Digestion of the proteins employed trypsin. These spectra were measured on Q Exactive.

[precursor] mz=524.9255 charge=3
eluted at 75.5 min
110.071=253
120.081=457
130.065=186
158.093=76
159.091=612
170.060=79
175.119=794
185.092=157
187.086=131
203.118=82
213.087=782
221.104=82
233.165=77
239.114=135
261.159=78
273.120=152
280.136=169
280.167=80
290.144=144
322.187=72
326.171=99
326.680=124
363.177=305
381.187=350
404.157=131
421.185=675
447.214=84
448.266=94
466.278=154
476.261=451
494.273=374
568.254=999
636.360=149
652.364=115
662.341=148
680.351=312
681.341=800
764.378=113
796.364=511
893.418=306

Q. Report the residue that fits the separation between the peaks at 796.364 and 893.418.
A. gap=97.054; residue=proline (P); residue mass=97.053

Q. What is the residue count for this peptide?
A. 13 residues.

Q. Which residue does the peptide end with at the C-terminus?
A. Arginine [R].

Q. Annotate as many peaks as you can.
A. imm H = 110.07; imm F = 120.08; y1-NH3 = 158.09; imm W = 159.09; y1 = 175.12; PD-CO internal = 185.09; PD internal = 213.09; HT-H2O internal = 221.10; LF-CO internal = 233.17; HT internal = 239.11; LF internal = 261.16; y2-NH3 = 273.12; b3 = 280.14; y2 = 290.14; PDL internal = 326.17; b4-H2O = 363.18; b4 = 381.19; y3-NH3 = 404.16; y3 = 421.19; y7 2+ = 447.21; a5 = 466.28; b5-H2O = 476.26; b5 = 494.27; y4 = 568.25; b6-H2O = 662.34; b6 = 680.35; y5 = 681.34; y6 = 796.36; y7 = 893.42

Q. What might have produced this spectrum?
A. AAHTLWPDLFMDR
How sure: 0.99
Alternative assignments: nothing close

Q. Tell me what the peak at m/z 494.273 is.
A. m/z 494.273 is assigned as b5, that is, the first 5 residues (AAHTL), charge 1+.

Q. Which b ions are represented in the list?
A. b3, b4, b5 and b6.